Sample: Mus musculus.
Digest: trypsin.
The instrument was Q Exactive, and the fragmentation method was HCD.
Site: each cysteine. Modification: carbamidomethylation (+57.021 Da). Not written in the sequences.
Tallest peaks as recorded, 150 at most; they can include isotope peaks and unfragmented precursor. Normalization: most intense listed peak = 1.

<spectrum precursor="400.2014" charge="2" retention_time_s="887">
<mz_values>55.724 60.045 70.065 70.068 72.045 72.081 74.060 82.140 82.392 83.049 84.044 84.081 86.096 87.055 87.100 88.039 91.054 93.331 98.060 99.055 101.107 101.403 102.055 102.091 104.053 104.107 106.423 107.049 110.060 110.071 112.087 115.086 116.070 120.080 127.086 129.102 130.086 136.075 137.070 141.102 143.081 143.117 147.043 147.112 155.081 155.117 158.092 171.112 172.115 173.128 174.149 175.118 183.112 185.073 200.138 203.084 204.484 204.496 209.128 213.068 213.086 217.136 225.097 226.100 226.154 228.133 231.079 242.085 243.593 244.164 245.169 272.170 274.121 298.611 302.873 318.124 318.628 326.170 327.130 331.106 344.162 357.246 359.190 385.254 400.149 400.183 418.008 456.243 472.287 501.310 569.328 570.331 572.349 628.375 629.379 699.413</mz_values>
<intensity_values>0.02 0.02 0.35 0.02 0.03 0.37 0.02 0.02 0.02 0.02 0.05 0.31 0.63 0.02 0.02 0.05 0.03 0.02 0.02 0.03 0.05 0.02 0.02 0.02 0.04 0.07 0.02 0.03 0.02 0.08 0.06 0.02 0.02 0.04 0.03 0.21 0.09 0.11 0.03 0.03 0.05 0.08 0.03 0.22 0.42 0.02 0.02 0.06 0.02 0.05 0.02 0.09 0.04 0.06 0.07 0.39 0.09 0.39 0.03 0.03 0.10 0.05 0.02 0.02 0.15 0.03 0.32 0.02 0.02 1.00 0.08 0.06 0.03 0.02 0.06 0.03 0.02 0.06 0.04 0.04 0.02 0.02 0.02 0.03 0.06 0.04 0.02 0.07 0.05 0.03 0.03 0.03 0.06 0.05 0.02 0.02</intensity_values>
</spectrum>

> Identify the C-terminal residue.
Lysine, K.

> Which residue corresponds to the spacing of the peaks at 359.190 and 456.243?
For a gap of 97.053, the match is proline (P), with residue mass 97.053.

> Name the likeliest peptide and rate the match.
* [Delta:H(2)C(2)]-GM[Oxidation]LPDPK (strong)

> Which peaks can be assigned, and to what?
70.065 P immonium, 84.044 b1, 84.081 K-17 immonium, 86.096 L/I immonium, 87.100 L/I immonium M+1, 88.039 D immonium, 101.107 K immonium, 104.053 M immonium, 129.102 y1-18, 130.086 y1-17, 147.112 y1, 203.084 a2, 213.068 b2-18, 213.086 int. PD, 226.154 y2-18, 231.079 b2, 244.164 y2, 245.169 y2 M+1, 326.170 int. LPD, 344.162 b3, 359.190 y3, 456.243 y4, 569.328 y5

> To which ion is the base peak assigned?
m/z 244.164 is due to y2, that is, the last 2 residues (PK), charge 1+.

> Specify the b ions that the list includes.
b1, b2 and b3.

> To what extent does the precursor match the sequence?
Theoretical m/z 400.2046; mass error -7.9 ppm.

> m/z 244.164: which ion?
The identity of the m/z 244.164 peak is y2: the last 2 residues (PK), charge 1+.